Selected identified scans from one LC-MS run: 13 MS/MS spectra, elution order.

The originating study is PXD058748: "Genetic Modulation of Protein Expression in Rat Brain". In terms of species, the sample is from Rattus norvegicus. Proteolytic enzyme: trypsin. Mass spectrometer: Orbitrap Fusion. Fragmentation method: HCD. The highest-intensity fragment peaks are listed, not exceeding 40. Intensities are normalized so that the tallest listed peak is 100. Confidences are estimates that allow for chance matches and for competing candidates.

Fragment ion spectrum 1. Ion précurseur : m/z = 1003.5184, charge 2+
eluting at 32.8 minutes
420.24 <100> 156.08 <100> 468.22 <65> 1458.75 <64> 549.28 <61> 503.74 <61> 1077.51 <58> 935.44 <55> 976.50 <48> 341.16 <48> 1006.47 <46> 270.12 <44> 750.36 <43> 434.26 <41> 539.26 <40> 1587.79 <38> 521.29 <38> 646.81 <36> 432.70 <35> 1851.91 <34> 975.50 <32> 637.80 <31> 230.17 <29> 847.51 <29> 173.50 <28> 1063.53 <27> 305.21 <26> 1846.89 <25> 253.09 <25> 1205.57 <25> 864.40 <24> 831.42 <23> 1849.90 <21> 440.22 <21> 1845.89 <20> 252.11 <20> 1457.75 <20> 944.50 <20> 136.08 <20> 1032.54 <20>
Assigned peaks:
m/z 975.50: y8
m/z 1457.75: y13
m/z 420.24: b1 +[TMTpro]-D
m/z 549.28: b2 +E
m/z 831.42: b5 +PGQ
m/z 944.50: b6 +L
m/z 521.29: a2
m/z 136.08: imm Y
m/z 305.21: intact tag
Match: [TMTpro]-DEPGQLSPGVQYQQR
Assignment confidence: 90%
Matched intensity: 22%

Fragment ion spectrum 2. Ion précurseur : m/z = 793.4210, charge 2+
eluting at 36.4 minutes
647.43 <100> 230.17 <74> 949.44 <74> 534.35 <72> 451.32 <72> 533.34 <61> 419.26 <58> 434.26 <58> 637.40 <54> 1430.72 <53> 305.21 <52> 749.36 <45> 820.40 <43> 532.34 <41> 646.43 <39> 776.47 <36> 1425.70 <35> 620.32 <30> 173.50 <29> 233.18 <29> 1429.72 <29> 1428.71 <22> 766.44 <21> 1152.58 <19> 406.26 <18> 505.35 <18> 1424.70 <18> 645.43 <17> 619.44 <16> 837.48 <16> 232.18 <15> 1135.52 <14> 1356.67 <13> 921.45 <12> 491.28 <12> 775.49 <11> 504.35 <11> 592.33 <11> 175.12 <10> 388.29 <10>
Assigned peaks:
m/z 451.32: y1 +K[TMTpro]
m/z 637.40: y2 +W
m/z 766.44: y3 +E
m/z 837.48: y4 +A
m/z 1152.58: y7 +GEE
m/z 434.26: b1 +[TMTpro]-E
m/z 491.28: b2 +G
m/z 620.32: b3 +E
m/z 749.36: b4 +E
m/z 820.40: b5 +A
m/z 949.44: b6 +E
m/z 1135.52: b7 +W
m/z 406.26: a1
m/z 592.33: a3
m/z 921.45: a6
m/z 305.21: intact tag
Match: [TMTpro]-EGEEAEWK[TMTpro]
Assignment confidence: 99%
Matched intensity: 40%

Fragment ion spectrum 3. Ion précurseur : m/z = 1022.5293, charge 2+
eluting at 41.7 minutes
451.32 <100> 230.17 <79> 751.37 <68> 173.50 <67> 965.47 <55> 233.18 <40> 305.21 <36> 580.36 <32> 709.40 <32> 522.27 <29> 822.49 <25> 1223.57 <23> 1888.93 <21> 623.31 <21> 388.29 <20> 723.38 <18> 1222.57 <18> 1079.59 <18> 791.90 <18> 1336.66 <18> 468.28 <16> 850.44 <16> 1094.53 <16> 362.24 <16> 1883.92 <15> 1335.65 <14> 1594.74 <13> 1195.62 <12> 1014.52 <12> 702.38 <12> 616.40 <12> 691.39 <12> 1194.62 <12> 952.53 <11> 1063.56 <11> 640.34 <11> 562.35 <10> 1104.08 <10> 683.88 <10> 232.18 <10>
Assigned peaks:
m/z 451.32: y1 +K[TMTpro]
m/z 580.36: y2 +E
m/z 709.40: y3 +E
m/z 822.49: y4 +I
m/z 1079.59: y6 +QE
m/z 1194.62: y7 +D
m/z 362.24: b1 +[TMTpro]-G
m/z 522.27: b2 +C[Carbamidomethyl]
m/z 623.31: b3 +T
m/z 751.37: b4 +Q
m/z 850.44: b5 +V
m/z 965.47: b6 +D
m/z 1222.57: b8 +QE
m/z 1335.65: b9 +I
m/z 562.35: y2-18
m/z 691.39: y3-18
m/z 723.38: a4
m/z 305.21: intact tag
m/z 1195.62: y7 iso1
m/z 1223.57: b8 iso1
m/z 1336.66: b9 iso1
Match: [TMTpro]-GC[Carbamidomethyl]TQVDQEIEEK[TMTpro]
Assignment confidence: 99%
Matched intensity: 59%

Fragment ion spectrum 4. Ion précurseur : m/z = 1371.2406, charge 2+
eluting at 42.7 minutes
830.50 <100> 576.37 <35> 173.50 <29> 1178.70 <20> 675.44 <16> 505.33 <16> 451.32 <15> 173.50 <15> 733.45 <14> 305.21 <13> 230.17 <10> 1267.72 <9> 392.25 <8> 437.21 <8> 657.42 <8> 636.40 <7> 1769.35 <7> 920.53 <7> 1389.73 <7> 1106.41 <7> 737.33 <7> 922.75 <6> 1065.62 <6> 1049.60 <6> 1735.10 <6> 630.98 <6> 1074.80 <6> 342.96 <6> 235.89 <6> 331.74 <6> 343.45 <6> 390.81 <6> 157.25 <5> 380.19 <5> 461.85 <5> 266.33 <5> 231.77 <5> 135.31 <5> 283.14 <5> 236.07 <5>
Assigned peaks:
m/z 451.32: y1 +K[TMTpro]
m/z 636.40: y3 +GQ
m/z 733.45: y4 +P
m/z 830.50: y5 +P
m/z 392.25: b1 +[TMTpro]-S
m/z 505.33: b2 +L
m/z 576.37: b3 +A
m/z 675.44: b4 +V
m/z 920.53: b7 +SSA
m/z 657.42: b4-18
m/z 283.14: internal GPQ
m/z 380.19: internal GPQP
m/z 437.21: internal PGGPQ
m/z 305.21: intact tag
Match: [TMTpro]-SLAVSSAQQPDSPGGPQPPGQK[TMTpro]
Assignment confidence: 90%
Matched intensity: 56%

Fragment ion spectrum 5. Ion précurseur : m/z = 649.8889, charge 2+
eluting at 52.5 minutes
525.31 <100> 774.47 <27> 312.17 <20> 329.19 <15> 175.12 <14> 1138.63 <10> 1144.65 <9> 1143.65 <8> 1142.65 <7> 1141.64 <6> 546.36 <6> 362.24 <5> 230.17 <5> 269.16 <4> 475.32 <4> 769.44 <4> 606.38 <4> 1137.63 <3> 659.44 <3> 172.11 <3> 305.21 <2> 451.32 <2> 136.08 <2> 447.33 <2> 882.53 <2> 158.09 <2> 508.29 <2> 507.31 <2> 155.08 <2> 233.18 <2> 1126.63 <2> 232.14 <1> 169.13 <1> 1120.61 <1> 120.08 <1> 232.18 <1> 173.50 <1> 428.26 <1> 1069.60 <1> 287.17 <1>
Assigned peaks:
m/z 175.12: y1 +R
m/z 507.31: b2 +[TMTpro]-TT
m/z 606.38: b3 +V
m/z 769.44: b4 +Y
m/z 882.53: b5 +I
m/z 158.09: y1-17
m/z 136.08: imm Y
m/z 305.21: intact tag
Match: [TMTpro]-TTVYILER
Assignment confidence: 85%
Other possibilities: [TMTpro]-RGAPSPVPGR with an M+1 precursor (10%)
Matched intensity: 11%

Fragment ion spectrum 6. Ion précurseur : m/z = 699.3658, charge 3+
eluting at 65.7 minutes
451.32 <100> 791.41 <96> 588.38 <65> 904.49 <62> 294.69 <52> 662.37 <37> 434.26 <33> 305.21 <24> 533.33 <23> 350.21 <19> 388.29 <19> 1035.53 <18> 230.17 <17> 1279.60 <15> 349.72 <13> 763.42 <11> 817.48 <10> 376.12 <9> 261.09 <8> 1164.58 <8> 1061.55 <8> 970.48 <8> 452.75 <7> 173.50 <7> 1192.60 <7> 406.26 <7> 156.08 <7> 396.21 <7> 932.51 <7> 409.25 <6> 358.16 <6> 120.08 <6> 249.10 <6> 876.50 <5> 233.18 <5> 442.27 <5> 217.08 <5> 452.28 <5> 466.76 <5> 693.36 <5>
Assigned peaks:
m/z 451.32: y1 +K[TMTpro]
m/z 588.38: y2 +H
m/z 294.69: y2^2
m/z 817.48: y4 +TQ
m/z 409.25: y4^2
m/z 932.51: y5 +D
m/z 466.76: y5^2
m/z 1061.55: y6 +E
m/z 1192.60: y7 +M
m/z 434.26: b1 +[TMTpro]-E
m/z 533.33: b2 +V
m/z 662.37: b3 +E
m/z 791.41: b4 +E
m/z 904.49: b5 +L
m/z 1035.53: b6 +M
m/z 1164.58: b7 +E
m/z 1279.60: b8 +D
m/z 350.21: y3-17^2
m/z 406.26: a1
m/z 763.42: a4
m/z 876.50: a5
m/z 693.36: parent-18^3
m/z 217.08: internal DT
m/z 261.09: internal ME
m/z 358.16: internal VEE
m/z 376.12: internal MED
m/z 305.21: intact tag
Match: [TMTpro]-EVEELMEDTQHK[TMTpro]
Assignment confidence: 99%
Matched intensity: 85%

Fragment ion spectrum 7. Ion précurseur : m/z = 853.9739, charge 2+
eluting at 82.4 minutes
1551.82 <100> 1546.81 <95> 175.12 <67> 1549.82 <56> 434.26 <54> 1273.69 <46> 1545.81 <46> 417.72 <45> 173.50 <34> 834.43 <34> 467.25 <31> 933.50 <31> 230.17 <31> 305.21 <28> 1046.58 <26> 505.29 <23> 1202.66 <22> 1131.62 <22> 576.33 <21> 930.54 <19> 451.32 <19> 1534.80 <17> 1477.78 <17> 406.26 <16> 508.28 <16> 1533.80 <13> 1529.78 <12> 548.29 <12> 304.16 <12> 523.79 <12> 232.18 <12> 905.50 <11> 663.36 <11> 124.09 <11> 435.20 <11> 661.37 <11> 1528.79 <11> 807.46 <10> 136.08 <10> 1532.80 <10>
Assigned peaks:
m/z 175.12: y1 +R
m/z 304.16: y2 +E
m/z 435.20: y3 +M
m/z 548.29: y4 +L
m/z 661.37: y5 +L
m/z 930.54: y8 +GVL
m/z 1131.62: y10 +SN
m/z 1202.66: y11 +A
m/z 1273.69: y12 +A
m/z 434.26: b1 +[TMTpro]-E
m/z 505.29: b2 +A
m/z 576.33: b3 +A
m/z 663.36: b4 +S
m/z 834.43: b6 +NG
m/z 933.50: b7 +V
m/z 1046.58: b8 +L
m/z 406.26: a1
m/z 905.50: a7
m/z 305.21: intact tag
Match: [TMTpro]-EAASNGVLLLMER
Assignment confidence: 99%
Matched intensity: 44%

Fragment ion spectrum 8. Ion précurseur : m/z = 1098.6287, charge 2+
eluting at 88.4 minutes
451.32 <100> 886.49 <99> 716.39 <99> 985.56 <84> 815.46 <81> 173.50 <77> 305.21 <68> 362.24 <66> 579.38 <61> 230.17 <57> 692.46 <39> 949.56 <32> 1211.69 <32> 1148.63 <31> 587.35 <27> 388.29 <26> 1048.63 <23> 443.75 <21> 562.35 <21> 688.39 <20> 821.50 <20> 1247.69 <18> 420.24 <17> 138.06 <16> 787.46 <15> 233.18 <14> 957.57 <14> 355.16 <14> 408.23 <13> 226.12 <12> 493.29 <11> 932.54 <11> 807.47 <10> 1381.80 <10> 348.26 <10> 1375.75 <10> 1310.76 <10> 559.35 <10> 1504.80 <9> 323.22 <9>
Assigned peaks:
m/z 451.32: y1 +K[TMTpro]
m/z 579.38: y2 +Q
m/z 692.46: y3 +I
m/z 821.50: y4 +E
m/z 949.56: y5 +Q
m/z 1048.63: y6 +V
m/z 1211.69: y7 +Y
m/z 1310.76: y8 +V
m/z 1381.80: y9 +A
m/z 362.24: b1 +[TMTpro]-G
m/z 587.35: b3 +PQ
m/z 716.39: b4 +E
m/z 815.46: b5 +V
m/z 886.49: b6 +A
m/z 985.56: b7 +V
m/z 1148.63: b8 +Y
m/z 1247.69: b9 +V
m/z 1375.75: b10 +Q
m/z 1504.80: b11 +E
m/z 562.35: y2-17
m/z 932.54: y5-17
m/z 559.35: a3
m/z 688.39: a4
m/z 787.46: a5
m/z 957.57: a7
m/z 226.12: internal PQ
m/z 355.16: internal PQE
m/z 305.21: intact tag
Match: [TMTpro]-GPQEVAVYVQEIQK[TMTpro]
Assignment confidence: 99%
Matched intensity: 79%

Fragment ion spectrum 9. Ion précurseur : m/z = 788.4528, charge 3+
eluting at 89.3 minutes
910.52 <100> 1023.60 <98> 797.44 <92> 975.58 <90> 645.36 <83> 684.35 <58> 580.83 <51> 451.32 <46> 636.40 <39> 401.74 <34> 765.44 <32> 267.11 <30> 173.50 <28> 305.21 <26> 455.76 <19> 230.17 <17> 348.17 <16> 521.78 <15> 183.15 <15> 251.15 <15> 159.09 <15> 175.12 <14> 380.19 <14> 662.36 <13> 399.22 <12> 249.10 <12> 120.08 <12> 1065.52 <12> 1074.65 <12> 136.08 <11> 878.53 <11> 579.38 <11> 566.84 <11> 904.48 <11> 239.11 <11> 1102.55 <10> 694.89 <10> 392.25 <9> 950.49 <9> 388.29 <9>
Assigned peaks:
m/z 451.32: y1 +K[TMTpro]
m/z 579.38: y2 +Q
m/z 636.40: y3 +G
m/z 765.44: y4 +E
m/z 878.53: y5 +I
m/z 975.58: y6 +P
m/z 1074.65: y7 +V
m/z 392.25: b1 +[TMTpro]-S
m/z 684.35: b3 +YE
m/z 797.44: b4 +I
m/z 910.52: b5 +L
m/z 1023.60: b6 +L
m/z 580.83: b7^2 +H
m/z 645.36: b8^2 +E
m/z 694.89: b9^2 +V
m/z 239.11: internal HE-28
m/z 249.10: internal HE-18
m/z 251.15: internal LH
m/z 267.11: internal HE
m/z 380.19: internal LHE
m/z 136.08: imm Y
m/z 305.21: intact tag
Match: [TMTpro]-SYEILLHEVPIEGQK[TMTpro]
Assignment confidence: 99%
Matched intensity: 76%
Probable co-eluting peptide: [TMTpro]-WGNIEWAHDYELQELR/3 at m/z 788.40, with y1 175.12, b3 662.36, b5 904.48, y7 950.49, y8 1065.52

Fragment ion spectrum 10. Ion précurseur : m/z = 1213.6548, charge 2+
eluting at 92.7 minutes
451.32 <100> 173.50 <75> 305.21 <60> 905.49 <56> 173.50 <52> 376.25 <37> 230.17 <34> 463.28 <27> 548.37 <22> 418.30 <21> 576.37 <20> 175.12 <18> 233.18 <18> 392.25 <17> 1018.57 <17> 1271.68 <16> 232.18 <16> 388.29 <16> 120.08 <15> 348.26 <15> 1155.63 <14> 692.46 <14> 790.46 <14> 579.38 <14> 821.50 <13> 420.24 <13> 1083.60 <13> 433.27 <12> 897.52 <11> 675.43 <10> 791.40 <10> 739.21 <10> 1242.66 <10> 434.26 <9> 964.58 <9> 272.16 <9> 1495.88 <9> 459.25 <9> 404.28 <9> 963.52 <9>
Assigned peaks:
m/z 451.32: y1 +K[TMTpro]
m/z 579.38: y2 +Q
m/z 692.46: y3 +L
m/z 821.50: y4 +E
m/z 1083.60: y6 +FD
m/z 1271.68: y8 +ST
m/z 376.25: b1 +[TMTpro]-A
m/z 463.28: b2 +S
m/z 576.37: b3 +I
m/z 675.43: b4 +V
m/z 790.46: b5 +D
m/z 905.49: b6 +D
m/z 1018.57: b7 +I
m/z 1155.63: b8 +H
m/z 1242.66: b9 +S
m/z 348.26: a1
m/z 548.37: a3
m/z 120.08: imm F
m/z 305.21: intact tag
Match: [TMTpro]-ASIVDDIHSTFDELQK[TMTpro]
Assignment confidence: 99%
Matched intensity: 56%

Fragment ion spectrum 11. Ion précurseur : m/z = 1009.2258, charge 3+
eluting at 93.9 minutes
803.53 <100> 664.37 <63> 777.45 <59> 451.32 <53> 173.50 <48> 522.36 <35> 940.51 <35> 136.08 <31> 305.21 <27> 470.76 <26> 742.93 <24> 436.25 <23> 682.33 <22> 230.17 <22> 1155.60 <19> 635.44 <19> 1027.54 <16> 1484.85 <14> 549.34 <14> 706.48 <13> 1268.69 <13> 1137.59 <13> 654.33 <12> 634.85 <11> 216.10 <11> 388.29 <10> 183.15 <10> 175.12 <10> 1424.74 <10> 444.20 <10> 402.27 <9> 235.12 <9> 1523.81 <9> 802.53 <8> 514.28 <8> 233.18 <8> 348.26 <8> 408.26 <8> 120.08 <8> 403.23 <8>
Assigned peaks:
m/z 451.32: y1 +K[TMTpro]
m/z 522.36: y2 +A
m/z 635.44: y3 +L
m/z 706.48: y4 +A
m/z 803.53: y5 +P
m/z 402.27: y5^2
m/z 1484.85: y11
m/z 742.93: y11^2
m/z 436.25: b1 +[TMTpro]-M
m/z 549.34: b2 +L
m/z 664.37: b3 +D
m/z 777.45: b4 +L
m/z 940.51: b5 +Y
m/z 1027.54: b6 +S
m/z 1155.60: b7 +Q
m/z 1268.69: b8 +I
m/z 1137.59: b7-18
m/z 1424.74: b10-18
m/z 1523.81: b11-18
m/z 408.26: a1
m/z 216.10: internal SQ
m/z 235.12: internal HP
m/z 682.33: internal PIGYNH
m/z 136.08: imm Y
m/z 305.21: intact tag
Match: [TMTpro]-MLDLYSQISSVPIGYNHPALAK[TMTpro]
Assignment confidence: 99%
Matched intensity: 76%

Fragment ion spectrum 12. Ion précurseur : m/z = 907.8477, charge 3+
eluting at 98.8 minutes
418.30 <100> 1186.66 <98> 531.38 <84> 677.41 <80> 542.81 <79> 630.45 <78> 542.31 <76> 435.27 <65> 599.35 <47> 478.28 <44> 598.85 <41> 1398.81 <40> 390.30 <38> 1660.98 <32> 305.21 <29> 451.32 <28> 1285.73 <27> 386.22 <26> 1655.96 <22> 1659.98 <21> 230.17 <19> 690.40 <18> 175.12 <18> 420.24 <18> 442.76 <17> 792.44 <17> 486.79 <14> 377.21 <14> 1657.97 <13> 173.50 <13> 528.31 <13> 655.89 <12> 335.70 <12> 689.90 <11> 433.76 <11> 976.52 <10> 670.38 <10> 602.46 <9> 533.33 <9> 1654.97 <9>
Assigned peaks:
m/z 451.32: y1 +K[TMTpro]
m/z 677.41: y3 +PE
m/z 792.44: y4 +D
m/z 420.24: b1 +[TMTpro]-D
m/z 533.33: b2 +I
m/z 670.38: b3 +H
m/z 335.70: b3^2
m/z 386.22: b4^2 +T
m/z 442.76: b5^2 +L
m/z 478.28: b6^2 +A
m/z 542.31: b7^2 +Q
m/z 598.85: b8^2 +L
m/z 377.21: b4-18^2
m/z 433.76: b5-18^2
m/z 689.90: b10-18^2
m/z 305.21: intact tag
m/z 542.81: b7^2 iso1
m/z 599.35: b8^2 iso1
m/z 690.40: b10-18^2 iso1
Match: [TMTpro]-DIHTLAQLISAYSLVDPEK[TMTpro]
Assignment confidence: 99%
Matched intensity: 44%

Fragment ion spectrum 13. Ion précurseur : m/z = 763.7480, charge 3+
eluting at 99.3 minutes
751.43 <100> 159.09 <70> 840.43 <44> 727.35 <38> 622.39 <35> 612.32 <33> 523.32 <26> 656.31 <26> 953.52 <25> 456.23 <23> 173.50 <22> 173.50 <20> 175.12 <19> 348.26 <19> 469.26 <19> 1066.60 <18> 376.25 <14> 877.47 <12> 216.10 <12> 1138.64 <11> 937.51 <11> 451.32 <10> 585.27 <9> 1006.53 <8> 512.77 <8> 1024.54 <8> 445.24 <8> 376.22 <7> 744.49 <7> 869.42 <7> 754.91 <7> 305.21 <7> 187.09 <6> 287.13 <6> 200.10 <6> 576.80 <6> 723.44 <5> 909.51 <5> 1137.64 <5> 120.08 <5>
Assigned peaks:
m/z 175.12: y1 +R
m/z 456.23: y4 +GSH
m/z 585.27: y5 +E
m/z 656.31: y6 +A
m/z 727.35: y7 +A
m/z 840.43: y8 +L
m/z 953.52: y9 +L
m/z 1066.60: y10 +L
m/z 1137.64: y11 +A
m/z 376.25: b1 +[TMTpro]-A
m/z 523.32: b2 +F
m/z 622.39: b3 +V
m/z 751.43: b4 +E
m/z 937.51: b5 +W
m/z 1024.54: b6 +S
m/z 1006.53: b6-18
m/z 348.26: a1
m/z 723.44: a4
m/z 909.51: a5
m/z 200.10: internal QA
m/z 216.10: internal SQ
m/z 287.13: internal SQA
m/z 120.08: imm F
m/z 159.09: imm W
m/z 305.21: intact tag
Match: [TMTpro]-AFVEWSQALLLAAEGSHR
Assignment confidence: 99%
Matched intensity: 75%